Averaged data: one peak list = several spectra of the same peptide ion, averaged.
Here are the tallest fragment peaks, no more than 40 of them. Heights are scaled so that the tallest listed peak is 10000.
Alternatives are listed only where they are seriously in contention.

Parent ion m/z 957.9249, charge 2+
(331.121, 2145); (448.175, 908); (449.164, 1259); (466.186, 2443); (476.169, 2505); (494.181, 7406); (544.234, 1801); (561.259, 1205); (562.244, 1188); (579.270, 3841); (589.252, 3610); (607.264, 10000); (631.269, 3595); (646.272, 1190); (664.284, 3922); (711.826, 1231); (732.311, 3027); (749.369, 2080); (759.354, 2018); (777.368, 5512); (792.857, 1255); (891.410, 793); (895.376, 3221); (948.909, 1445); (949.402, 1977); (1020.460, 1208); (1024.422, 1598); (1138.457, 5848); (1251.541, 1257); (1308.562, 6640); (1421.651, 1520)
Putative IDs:
1) GSADYIGINEYTSSYM[Oxidation]K	very high, 99%
Modified residues: oxidation on M16
Monoisotopic mass: 1913.8353 Da
Intensity explained: 93%
Order not shown by the fragments: G1-D4, S14-K17
What each peak is: {"b4": 331.121, "a5": 466.186, "b5-18": 476.169, "b5": 494.181, "y4": 544.234, "a6": 579.270, "b6-18": 589.252, "b6": 607.264, "y5": 631.269, "b7-18": 646.272, "b7": 664.284, "y6": 732.311, "a8": 749.369, "b8-18": 759.354, "b8": 777.368, "y13^2+": 792.857, "b9": 891.410, "y7": 895.376, "precursor-18^2+": 948.909, "precursor-17^2+": 949.402, "b10": 1020.460, "y8": 1024.422, "y9": 1138.457, "y10": 1251.541, "y11": 1308.562, "y12": 1421.651}

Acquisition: Derived from Zea mays. The spectra were recorded with CID fragmentation.